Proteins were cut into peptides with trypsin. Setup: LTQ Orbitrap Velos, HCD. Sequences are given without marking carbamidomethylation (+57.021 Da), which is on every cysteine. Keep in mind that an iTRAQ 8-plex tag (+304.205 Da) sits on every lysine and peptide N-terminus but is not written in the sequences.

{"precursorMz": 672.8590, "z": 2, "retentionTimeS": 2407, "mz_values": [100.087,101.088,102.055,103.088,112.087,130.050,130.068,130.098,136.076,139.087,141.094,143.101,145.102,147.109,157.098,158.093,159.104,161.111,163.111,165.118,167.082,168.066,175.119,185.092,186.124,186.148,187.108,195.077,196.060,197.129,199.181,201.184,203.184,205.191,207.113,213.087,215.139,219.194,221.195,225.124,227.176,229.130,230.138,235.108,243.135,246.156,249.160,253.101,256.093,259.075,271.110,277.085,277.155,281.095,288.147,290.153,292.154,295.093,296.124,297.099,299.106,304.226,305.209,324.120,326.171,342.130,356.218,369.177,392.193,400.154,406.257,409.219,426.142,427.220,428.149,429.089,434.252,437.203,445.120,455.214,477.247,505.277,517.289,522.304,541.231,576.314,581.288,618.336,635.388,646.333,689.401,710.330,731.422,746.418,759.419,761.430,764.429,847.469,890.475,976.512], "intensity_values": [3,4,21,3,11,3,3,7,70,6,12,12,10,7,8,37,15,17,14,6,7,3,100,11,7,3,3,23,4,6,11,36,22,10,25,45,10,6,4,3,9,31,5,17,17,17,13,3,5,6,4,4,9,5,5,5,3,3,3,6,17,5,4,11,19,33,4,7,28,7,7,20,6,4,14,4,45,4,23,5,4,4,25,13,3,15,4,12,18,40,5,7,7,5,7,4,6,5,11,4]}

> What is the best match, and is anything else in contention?
#1 EM(+15.99)ELIYAR, probability 0.99

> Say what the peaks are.
* 175.119 = y1
* 246.156 = y2
* 409.219 = y3
* 522.304 = y4
* 635.388 = y5
* 764.429 = y6
* 434.252 = b1
* 581.288 = b2
* 710.330 = b3
* 158.093 = y1-NH3
* 229.130 = y2-NH3
* 392.193 = y3-NH3
* 505.277 = y4-NH3
* 746.418 = y6-H2O
* 847.469 = y7-CH4SO
* 517.289 = b2-CH4SO
* 646.333 = b3-CH4SO
* 759.419 = b4-CH4SO
* 406.257 = a1
* 356.218 = int. ELI
* 102.055 = E immonium
* 112.087 = R-NH3 immonium
* 136.076 = Y immonium
* 305.209 = whole tag

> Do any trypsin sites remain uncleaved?
It has none.

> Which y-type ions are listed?
y1, y2, y3, y4, y5 and y6.

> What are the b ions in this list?
b1, b2 and b3.

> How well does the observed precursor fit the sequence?
m/z calculated: 672.8604. Resulting error: -2.0 ppm.